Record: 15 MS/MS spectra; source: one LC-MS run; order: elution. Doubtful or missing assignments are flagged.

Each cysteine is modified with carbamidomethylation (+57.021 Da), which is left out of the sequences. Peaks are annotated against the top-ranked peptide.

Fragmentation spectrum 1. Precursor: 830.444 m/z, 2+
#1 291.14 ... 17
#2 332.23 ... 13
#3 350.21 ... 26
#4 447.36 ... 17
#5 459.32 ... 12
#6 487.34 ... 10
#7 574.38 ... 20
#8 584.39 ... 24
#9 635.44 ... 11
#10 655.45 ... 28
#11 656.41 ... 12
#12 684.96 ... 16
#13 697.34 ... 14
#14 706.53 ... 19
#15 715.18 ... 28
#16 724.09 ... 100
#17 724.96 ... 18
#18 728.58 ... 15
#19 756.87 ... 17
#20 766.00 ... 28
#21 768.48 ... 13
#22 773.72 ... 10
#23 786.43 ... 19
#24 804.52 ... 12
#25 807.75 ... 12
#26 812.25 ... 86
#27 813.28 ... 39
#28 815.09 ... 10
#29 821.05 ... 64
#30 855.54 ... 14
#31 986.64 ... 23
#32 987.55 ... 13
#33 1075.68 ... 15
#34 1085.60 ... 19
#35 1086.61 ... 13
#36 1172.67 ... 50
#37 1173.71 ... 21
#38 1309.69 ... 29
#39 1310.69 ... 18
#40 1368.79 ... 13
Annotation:
mz,ion
291.14,y3
332.23,b3-H2O
350.21,b3
447.36,y5
459.32,a4
487.34,b4
574.38,b5
584.39,y6
635.44,b12++
655.45,b6-H2O
656.41,b6-H2O isotope
684.96,b13++
697.34,y7
724.09,y14++
728.58,b14++
768.48,y8
773.72,y15++
786.43,b7-H2O
804.52,b7
821.05,p-H2O++
855.54,y9
986.64,y10
987.55,y10 isotope
1075.68,b10
1085.60,y11
1086.61,y11 isotope
1172.67,y12
1173.71,y12 isotope
1309.69,y13
1310.69,y13 isotope
1368.79,b13
Best candidate: IVHHSVMSALHGVSGK as its M+1 isotope - 0.99
Observed mass: 1658.873 Da (M+1 peak)

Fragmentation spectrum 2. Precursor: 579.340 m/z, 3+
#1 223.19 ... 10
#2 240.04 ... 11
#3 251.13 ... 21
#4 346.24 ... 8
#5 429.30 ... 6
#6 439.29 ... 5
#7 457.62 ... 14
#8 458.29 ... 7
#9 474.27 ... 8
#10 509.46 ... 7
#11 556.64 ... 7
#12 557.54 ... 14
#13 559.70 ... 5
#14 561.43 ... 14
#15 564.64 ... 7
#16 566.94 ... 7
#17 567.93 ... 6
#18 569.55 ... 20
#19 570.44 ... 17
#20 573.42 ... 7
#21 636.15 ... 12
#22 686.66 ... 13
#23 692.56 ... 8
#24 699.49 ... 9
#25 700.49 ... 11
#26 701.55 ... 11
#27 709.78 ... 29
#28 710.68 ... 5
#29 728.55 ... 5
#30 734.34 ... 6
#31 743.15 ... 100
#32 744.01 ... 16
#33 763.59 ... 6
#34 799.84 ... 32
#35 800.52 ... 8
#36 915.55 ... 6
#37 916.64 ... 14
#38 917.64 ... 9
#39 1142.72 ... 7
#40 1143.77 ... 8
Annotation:
mz,ion
223.19,a2
251.13,b2
474.27,y4
636.15,y11++
686.66,y12++
701.55,y6
743.15,y13++
799.84,y14++
1142.72,y10
Best candidate: HLITKPVNMQVSVIR as its M+1 isotope - 0.98
Observed mass: 1734.998 Da (M+1 peak)

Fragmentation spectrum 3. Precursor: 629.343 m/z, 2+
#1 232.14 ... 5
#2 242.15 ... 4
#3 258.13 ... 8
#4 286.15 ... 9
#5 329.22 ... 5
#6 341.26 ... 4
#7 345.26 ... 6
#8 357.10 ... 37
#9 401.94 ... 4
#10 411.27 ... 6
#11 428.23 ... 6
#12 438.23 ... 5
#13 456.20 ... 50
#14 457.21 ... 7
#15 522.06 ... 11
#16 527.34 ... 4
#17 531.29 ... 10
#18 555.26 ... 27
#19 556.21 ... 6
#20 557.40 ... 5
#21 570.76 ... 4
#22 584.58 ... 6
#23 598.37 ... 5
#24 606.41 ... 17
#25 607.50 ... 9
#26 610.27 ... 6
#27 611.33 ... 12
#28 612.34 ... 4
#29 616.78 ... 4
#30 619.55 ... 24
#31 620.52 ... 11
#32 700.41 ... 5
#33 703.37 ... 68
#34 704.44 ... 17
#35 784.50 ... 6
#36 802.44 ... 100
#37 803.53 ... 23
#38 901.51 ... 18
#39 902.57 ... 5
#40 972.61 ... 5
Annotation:
mz,ion
232.14,y2
258.13,a3
286.15,b3
329.22,a4
345.26,y3
357.10,b4
401.94,y8++
428.23,a5
438.23,b5-H2O
456.20,b5
457.21,b5 isotope
527.34,a6
531.29,y5
555.26,b6
556.21,b6 isotope
703.37,y7
704.44,y7 isotope
784.50,y8-H2O
802.44,y8
803.53,y8 isotope
901.51,y9
902.57,y9 isotope
972.61,y10
Best candidate: VDAAVVN[Deamidated]GSVLGR - 0.95
Observed mass: 1256.671 Da

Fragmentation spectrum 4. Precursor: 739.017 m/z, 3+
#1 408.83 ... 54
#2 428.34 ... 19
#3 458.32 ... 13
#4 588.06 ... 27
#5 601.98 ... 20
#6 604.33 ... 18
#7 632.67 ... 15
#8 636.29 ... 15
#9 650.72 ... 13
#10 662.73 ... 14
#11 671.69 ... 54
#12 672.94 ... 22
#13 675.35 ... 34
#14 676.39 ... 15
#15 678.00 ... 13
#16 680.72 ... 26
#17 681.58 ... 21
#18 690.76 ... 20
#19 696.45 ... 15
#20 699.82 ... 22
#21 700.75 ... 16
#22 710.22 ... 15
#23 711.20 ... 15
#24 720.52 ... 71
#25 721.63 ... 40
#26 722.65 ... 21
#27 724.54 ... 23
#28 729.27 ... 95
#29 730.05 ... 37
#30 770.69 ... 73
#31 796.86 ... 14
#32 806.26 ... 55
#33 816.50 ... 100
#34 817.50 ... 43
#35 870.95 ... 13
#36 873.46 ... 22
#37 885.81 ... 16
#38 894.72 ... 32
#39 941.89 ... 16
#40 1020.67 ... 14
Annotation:
mz,ion
408.83,y8++
458.32,y9++ or b4-NH3
604.33,b5
650.72,b13++
671.69,y14++
675.35,b6
676.39,b6 isotope
699.82,b14++
770.69,y16++
806.26,y17++
816.50,y8
817.50,y8 isotope
873.46,b8
1020.67,b21++
Best candidate: VEMDEAPTPNTGGVPSDTAAVR as its M+1 isotope - 0.85 or VEMDEAPTPN[Deamidated]TGGVPSDTAAVR - 0.05
Deamidation and a 13C precursor both add about 1 Da.
Observed mass: 2214.029 Da (M+1 peak)

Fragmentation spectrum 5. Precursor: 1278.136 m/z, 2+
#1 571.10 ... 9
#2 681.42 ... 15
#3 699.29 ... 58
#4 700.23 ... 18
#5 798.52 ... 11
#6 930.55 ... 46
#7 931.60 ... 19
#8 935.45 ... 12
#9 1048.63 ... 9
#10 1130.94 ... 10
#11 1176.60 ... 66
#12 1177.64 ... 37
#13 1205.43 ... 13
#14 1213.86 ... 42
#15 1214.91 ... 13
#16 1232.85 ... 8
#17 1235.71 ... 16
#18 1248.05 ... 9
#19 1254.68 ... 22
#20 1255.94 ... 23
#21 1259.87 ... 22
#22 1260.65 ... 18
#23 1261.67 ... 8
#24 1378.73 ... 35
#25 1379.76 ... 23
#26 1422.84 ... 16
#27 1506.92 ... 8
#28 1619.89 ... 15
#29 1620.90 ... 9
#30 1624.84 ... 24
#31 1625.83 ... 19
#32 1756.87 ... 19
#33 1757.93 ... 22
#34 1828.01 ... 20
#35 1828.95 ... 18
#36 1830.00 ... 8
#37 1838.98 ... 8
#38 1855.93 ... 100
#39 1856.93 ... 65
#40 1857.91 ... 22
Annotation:
mz,ion
699.29,y6
700.23,y6 isotope
798.52,b7-NH3 or y7
930.55,b8
931.60,b8 isotope
935.45,y8
1048.63,y9
1176.60,b10
1177.64,b10 isotope
1378.73,y13
1379.76,y13 isotope
1506.92,b14
1619.89,b15
1620.90,b15 isotope
1624.84,y15
1625.83,y15 isotope
1756.87,b16
1757.93,b16 isotope
1828.01,a17
1838.98,b17-NH3
1855.93,b17
1856.93,b17 isotope
Best candidate: LRAPLTYDMDSTAALHVPTHCGK as its M+1 isotope - 0.90
Observed mass: 2554.257 Da (M+1 peak)

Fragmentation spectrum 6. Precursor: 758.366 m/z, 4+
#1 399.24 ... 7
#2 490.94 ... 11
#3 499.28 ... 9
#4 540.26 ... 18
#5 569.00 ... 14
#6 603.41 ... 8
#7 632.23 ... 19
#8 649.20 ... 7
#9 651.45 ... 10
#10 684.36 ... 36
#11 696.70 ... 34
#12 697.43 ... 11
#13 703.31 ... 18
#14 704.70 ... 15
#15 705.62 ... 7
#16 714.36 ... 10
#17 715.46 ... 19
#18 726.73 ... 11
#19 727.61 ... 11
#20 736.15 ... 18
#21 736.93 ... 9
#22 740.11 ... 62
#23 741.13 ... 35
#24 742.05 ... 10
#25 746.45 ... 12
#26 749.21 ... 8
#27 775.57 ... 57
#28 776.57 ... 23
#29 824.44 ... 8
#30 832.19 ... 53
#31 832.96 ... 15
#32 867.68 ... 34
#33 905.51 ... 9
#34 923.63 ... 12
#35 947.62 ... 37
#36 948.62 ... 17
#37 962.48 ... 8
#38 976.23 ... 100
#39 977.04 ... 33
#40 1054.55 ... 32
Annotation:
mz,ion
490.94,b9++
540.26,b10++
569.00,b11++
632.23,y17+++
649.20,b12++
684.36,b13++ or y19+++
703.31,y6-NH3 or y20+++
736.15,y21+++
775.57,y14++
824.44,b7
832.19,y15++
867.68,y16++
905.51,b8-H2O
923.63,b8
947.62,y17++
962.48,b9-H2O
976.23,y18++
Best candidate: ENIRPDVVGVGCALAACADANRSEEVEK as its M+1 isotope - 0.55 or ENIRPDVVGVGCALAACADAN[Deamidated]RSEEVEK - 0.35
Deamidation and a 13C precursor both add about 1 Da.
Observed mass: 3029.435 Da (M+1 peak)

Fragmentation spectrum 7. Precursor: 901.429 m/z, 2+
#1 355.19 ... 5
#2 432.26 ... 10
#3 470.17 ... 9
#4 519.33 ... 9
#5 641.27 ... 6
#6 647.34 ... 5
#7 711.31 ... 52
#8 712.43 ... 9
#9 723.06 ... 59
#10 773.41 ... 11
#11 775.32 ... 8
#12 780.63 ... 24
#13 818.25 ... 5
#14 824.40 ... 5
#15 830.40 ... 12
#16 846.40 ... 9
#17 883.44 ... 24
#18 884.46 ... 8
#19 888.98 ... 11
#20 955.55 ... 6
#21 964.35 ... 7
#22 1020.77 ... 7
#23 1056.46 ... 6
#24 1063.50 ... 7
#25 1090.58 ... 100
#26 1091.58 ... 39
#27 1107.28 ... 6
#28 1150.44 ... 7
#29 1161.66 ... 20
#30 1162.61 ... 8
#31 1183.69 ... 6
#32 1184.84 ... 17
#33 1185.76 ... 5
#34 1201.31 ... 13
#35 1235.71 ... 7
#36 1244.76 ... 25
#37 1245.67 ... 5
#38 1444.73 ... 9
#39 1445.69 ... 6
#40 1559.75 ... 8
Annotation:
mz,ion
432.26,y3
519.33,y4
647.34,y5
711.31,b6
712.43,b6 isotope
723.06,y12++
775.32,y6
780.63,y13++
846.40,y7
955.55,b8
1090.58,y9
1091.58,y9 isotope
1161.66,y10
1162.61,y10 isotope
1444.73,y12
1445.69,y12 isotope
1559.75,y13
Best candidate: LQDPWAPFAQQSPCR as its M+1 isotope - 0.99
Observed mass: 1800.843 Da (M+1 peak)

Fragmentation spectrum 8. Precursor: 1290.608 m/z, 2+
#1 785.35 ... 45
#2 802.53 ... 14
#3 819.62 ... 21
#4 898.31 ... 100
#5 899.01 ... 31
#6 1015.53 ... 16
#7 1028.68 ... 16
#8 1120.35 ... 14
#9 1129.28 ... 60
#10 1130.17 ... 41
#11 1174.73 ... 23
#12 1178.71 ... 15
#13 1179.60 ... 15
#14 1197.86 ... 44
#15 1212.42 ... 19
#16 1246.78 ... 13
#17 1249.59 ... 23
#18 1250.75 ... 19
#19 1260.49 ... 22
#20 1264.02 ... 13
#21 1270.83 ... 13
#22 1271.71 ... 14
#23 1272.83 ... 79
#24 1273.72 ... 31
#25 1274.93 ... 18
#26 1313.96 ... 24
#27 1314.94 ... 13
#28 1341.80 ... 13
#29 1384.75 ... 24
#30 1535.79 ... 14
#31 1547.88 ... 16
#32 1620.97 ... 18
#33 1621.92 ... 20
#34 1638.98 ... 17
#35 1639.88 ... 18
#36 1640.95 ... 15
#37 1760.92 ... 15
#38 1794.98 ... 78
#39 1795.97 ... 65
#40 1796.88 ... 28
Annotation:
mz,ion
785.35,b7
802.53,y6-NH3
819.62,y6
898.31,y15++ or b8-H2O
1015.53,b9
1129.28,y19++
1178.71,b10
1197.86,y20++
1249.59,b11
1250.75,b11 isotope
1273.72,y10
1384.75,y12-NH3
1547.88,y13-NH3
1760.92,b16
1794.98,y15
1795.97,y15 isotope
Best candidate: GQHPSYDMVYAGPMPEIFPMRR as its M+1 isotope - 0.90
Observed mass: 2579.201 Da (M+1 peak)

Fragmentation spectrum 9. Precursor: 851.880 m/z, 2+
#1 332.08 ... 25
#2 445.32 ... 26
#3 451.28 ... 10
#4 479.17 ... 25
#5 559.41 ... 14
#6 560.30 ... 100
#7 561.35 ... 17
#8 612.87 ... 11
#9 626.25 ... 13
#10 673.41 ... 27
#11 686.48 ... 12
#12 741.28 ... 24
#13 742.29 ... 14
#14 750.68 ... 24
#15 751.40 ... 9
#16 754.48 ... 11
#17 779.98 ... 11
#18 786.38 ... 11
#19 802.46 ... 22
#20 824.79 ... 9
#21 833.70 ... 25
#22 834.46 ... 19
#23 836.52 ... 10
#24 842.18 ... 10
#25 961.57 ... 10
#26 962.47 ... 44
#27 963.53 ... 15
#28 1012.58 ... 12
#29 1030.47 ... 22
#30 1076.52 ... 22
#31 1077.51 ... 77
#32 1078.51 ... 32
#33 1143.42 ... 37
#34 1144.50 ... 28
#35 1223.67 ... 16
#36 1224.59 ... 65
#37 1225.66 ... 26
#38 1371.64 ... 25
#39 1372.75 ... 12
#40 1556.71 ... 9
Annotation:
mz,ion
332.08,b3
445.32,y4
451.28,a4
479.17,b4
560.30,y5
561.35,y5 isotope
612.87,y10++
626.25,b5
673.41,y6
686.48,y11++
741.28,b6
742.29,b6 isotope
786.38,y13++
802.46,y7
962.47,y8
963.53,y8 isotope
1030.47,b8
1077.51,y9
1078.51,y9 isotope
1143.42,b9
1144.50,b9 isotope
1224.59,y10
1225.66,y10 isotope
1371.64,y11
1372.75,y11 isotope
1556.71,b13
Best candidate: MAEFFDCELN[Deamidated]GQLK - 0.95
Observed mass: 1701.745 Da

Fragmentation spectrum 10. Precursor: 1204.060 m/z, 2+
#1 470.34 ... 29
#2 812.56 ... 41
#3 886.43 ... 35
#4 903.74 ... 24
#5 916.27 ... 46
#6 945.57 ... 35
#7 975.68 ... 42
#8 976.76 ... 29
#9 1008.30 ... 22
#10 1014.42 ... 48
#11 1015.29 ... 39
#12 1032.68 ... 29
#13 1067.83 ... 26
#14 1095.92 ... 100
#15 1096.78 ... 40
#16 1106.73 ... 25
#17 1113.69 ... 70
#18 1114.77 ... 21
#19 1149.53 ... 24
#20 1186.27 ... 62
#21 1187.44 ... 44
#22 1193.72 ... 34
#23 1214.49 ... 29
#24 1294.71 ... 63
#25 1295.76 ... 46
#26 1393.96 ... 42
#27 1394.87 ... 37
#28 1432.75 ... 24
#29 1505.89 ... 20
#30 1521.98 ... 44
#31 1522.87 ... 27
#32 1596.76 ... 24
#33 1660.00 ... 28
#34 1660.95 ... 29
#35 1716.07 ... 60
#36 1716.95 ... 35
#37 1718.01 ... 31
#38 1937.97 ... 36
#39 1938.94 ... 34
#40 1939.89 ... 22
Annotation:
mz,ion
470.34,y4
812.56,y7
886.43,b9
916.27,y16++
975.68,y8
976.76,y8 isotope
1014.42,b10
1067.83,y19++
1106.73,y9
1113.69,b11
1114.77,b11 isotope
1193.72,y10
1214.49,b12
1294.71,y11
1295.76,y11 isotope
1393.96,y12
1394.87,y12 isotope
1432.75,b14
1521.98,y13
1522.87,y13 isotope
1716.07,y15
1716.95,y15 isotope
1937.97,b18
1938.94,b18 isotope
Best candidate: SEGSTDN[Deamidated]GHQVTSMYLNDLLPK - 0.70 or SEGSTDNGHQ[Deamidated]VTSMYLNDLLPK - 0.10
Same sequence; the site is what is uncertain.
Observed mass: 2406.105 Da

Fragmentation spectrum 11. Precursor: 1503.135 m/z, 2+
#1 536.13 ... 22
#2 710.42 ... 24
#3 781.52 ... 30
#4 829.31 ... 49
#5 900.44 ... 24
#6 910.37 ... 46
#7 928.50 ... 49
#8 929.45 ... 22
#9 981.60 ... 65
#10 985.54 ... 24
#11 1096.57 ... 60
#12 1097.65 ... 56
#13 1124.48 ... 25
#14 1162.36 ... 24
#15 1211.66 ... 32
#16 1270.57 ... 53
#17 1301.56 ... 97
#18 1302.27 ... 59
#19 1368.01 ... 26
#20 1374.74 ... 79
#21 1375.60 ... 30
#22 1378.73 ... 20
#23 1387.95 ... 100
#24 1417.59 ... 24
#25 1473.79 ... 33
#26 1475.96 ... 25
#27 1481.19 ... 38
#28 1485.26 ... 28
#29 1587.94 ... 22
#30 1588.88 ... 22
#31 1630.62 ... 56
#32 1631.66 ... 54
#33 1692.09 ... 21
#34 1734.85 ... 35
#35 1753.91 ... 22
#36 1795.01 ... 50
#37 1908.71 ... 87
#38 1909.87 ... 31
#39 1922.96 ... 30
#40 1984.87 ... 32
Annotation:
mz,ion
710.42,y6
781.52,y7
829.31,b7
900.44,a8
910.37,b8-H2O or y8
928.50,b8
929.45,b8 isotope
981.60,y9
985.54,b9
1096.57,y10
1211.66,y11
1270.57,b12
1301.56,y23++
1374.74,y12
1375.60,y12 isotope
1378.73,y25-H2O++
1387.95,y25++
1417.59,b13
1473.79,y13
1587.94,y14
1588.88,y14 isotope
1630.62,b15
1631.66,b15 isotope
1734.85,y15
1908.71,b17
1909.87,b17 isotope
1922.96,y17
Best candidate: TEGDHCEVGPGMFNVYDDAEASSLFEK as its M+1 isotope - 0.99
Observed mass: 3004.255 Da (M+1 peak)

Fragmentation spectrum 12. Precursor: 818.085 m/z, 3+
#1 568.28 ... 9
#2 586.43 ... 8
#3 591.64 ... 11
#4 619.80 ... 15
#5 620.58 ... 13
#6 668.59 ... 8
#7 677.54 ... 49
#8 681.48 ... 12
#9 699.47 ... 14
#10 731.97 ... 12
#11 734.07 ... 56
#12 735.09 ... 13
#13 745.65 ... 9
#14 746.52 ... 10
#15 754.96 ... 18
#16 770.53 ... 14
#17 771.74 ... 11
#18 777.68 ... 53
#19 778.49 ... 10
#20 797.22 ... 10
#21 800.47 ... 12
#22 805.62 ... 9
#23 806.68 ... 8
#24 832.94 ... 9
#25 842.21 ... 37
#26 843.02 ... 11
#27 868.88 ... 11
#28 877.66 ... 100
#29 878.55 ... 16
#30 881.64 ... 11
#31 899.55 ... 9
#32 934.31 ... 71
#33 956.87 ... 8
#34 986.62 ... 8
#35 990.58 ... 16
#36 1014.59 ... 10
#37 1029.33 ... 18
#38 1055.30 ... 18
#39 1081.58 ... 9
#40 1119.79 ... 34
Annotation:
mz,ion
568.28,b5-H2O
586.43,b5
591.64,y11++
619.80,y12++
677.54,y13++
681.48,b6-H2O
699.47,b6
734.07,y14++
770.53,b7
777.68,y15++
842.21,y16++
877.66,y17++
899.55,b8
934.31,y18++
986.62,b9
990.58,y19++
1055.30,y20++
1081.58,b10-H2O
1119.79,y21++
Best candidate: TLEELLAESIN[Deamidated]GALQNTGLHDGR - 0.80 or TLEELLAESINGALQN[Deamidated]TGLHDGR - 0.10
Same sequence; the site is what is uncertain.
Observed mass: 2451.233 Da

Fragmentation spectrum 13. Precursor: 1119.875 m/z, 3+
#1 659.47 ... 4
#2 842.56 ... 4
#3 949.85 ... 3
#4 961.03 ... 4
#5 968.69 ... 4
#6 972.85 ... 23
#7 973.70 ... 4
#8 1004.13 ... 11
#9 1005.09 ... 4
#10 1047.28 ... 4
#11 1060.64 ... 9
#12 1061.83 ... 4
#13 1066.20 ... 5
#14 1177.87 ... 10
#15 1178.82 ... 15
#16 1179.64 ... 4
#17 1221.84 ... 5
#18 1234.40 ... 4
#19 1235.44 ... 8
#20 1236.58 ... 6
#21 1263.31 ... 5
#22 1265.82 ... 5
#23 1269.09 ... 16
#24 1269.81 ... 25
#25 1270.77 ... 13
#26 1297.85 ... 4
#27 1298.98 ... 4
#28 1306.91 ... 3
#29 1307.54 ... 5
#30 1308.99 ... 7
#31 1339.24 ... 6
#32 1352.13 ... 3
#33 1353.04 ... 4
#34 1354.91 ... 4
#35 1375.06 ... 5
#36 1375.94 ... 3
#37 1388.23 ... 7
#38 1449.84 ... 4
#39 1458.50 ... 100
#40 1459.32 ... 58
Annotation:
mz,ion
842.56,y8
972.85,y27+++
1221.84,y22++
1269.81,y12
1270.77,y12 isotope
1458.50,y27++
Best candidate: ESLLPN[Deamidated]SSSPFAYVEDYMGTNLVFGSPVHAK - 0.20 or ESLLPNSSSPFAYVEDYMGTNLVFGSPVHAK as its M+1 isotope - 0.20 or ESLLPNSSSPFAYVEDYMGTN[Deamidated]LVFGSPVHAK - 0.05
Observed mass: 3356.603 Da

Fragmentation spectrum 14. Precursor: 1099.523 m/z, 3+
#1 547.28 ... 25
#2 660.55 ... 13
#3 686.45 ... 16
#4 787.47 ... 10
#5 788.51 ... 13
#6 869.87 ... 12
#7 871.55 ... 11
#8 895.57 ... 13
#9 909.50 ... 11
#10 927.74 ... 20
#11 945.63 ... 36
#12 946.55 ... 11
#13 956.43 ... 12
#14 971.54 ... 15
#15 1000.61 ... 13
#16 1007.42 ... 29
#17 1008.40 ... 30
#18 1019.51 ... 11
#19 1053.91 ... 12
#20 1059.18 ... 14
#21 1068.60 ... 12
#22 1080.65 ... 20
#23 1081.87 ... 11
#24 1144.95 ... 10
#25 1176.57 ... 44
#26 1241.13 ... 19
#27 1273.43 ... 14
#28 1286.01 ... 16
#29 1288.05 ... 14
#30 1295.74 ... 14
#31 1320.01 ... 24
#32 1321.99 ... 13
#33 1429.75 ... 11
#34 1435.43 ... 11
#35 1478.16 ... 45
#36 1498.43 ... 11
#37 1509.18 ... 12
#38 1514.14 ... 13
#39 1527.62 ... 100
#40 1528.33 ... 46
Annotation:
mz,ion
660.55,y6
686.45,b6
788.51,y8
945.63,b8
946.55,b8 isotope
956.43,y18++
971.54,b17++
1007.42,b18++
1080.65,y10
1176.57,y22++
1478.16,b27++
1527.62,b28++
Best candidate: WNQASVMQPETLLDLSQAGFYEGAAN[Deamidated]MVPK - 0.50
Observed mass: 3295.547 Da

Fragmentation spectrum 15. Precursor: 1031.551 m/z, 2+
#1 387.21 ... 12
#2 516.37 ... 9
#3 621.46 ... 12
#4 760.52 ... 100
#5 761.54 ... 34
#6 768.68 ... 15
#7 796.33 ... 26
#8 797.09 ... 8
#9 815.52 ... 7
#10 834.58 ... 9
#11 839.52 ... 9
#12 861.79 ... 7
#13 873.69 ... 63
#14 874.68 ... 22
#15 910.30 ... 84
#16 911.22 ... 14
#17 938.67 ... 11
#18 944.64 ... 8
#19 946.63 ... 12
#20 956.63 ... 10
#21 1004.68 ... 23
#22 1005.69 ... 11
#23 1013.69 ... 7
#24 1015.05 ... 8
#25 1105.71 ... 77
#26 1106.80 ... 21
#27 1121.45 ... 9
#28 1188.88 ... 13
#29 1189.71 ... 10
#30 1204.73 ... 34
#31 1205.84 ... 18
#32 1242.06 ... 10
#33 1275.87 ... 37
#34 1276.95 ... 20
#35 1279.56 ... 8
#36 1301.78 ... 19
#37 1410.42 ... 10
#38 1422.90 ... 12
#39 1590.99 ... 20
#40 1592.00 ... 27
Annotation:
mz,ion
516.37,y4
621.46,b6-H2O
760.52,y6
761.54,y6 isotope
796.33,y14++
839.52,b8-H2O
861.79,y15++
873.69,y7
874.68,y7 isotope
910.30,y16++
938.67,b9-H2O
956.63,b9
1004.68,y8
1005.69,y8 isotope
1105.71,y9
1106.80,y9 isotope
1204.73,y10
1205.84,y10 isotope
1275.87,y11
1276.95,y11 isotope
1301.78,b12
1422.90,y12
1590.99,y14
Best candidate: ELPMPAFAVTMLPFEVLR as its M+1 isotope - 0.99
Observed mass: 2061.087 Da (M+1 peak)

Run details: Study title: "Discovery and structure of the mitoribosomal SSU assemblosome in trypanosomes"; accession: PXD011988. The sample analysed here came from Trypanosoma brucei brucei TREU927. Proteins were subjected to digestion with trypsin. Spectra were acquired on LTQ Orbitrap Elite. The fragment scans are low resolution (about ±0.5 m/z).